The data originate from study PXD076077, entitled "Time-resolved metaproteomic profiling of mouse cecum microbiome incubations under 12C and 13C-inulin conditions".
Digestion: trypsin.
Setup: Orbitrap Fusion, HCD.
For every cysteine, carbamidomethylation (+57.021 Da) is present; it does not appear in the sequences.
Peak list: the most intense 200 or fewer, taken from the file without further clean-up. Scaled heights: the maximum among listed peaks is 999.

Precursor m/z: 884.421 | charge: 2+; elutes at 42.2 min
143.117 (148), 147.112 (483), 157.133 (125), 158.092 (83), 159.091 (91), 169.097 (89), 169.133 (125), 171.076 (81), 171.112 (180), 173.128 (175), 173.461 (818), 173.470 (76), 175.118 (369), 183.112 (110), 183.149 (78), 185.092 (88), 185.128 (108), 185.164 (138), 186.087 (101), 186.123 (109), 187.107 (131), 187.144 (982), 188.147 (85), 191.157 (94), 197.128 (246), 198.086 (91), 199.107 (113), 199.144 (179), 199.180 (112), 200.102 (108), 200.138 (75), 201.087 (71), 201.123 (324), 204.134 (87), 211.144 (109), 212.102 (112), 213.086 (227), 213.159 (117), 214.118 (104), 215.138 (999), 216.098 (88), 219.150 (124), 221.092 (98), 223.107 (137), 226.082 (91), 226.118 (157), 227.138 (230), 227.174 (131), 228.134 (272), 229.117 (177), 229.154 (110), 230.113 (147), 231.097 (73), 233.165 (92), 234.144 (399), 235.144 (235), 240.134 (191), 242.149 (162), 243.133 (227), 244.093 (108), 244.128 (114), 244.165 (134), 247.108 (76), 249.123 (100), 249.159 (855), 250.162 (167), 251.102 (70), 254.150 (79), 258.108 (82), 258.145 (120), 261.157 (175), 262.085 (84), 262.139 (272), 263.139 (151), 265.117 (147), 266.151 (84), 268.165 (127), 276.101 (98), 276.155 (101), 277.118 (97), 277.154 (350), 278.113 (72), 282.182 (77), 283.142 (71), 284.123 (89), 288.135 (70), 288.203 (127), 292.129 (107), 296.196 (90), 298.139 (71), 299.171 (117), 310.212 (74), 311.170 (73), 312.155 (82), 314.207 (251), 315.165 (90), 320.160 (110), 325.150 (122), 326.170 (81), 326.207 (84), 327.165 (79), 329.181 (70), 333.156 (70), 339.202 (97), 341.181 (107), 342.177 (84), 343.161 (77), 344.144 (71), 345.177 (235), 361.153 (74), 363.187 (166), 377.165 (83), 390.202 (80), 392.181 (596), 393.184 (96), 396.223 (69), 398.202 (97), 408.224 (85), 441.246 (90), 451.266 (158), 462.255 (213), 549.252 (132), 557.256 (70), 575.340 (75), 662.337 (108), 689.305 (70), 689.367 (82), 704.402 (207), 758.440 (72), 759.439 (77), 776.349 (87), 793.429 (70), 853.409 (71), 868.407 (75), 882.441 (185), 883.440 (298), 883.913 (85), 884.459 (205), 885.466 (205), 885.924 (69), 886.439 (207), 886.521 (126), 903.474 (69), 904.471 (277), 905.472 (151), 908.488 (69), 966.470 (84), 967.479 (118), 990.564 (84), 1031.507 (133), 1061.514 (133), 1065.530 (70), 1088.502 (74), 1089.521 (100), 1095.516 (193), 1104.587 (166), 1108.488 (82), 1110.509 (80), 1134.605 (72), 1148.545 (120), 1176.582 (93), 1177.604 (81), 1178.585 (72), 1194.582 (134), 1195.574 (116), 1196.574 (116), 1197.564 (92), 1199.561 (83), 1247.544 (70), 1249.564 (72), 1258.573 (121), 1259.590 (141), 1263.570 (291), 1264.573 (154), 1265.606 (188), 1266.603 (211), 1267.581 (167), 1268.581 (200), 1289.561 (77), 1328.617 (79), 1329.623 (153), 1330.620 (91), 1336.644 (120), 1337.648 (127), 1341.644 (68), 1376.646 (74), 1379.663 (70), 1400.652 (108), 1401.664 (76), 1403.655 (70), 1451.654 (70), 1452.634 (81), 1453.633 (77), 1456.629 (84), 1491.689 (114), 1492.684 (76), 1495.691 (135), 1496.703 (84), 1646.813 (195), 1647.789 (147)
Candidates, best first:
1) YLDIDSNNEEIVESK, moderate
2) YLDLDSNNEEIVESK, very low
The I/L forms fit the peaks equally well.
Marked peaks for the leading candidate: 249.159 = a2 | 392.181 = b3 | 147.112 = y1 | 234.144 = y2 | 277.154 = b2 | 1263.570 = y11 | 345.177 = y3-H2O | 462.255 = y4 | 250.162 = a2 M+1 | 363.187 = y3 | 1264.573 = y11 M+1 | 1061.514 = y9 | 1148.545 = y10 | 1491.689 = y13 | 393.184 = b3 M+1 | 1289.561 = b11-NH3 | 1492.684 = y13 M+1 | 575.340 = y5 | 1376.646 = y12 | 344.144 = int. DID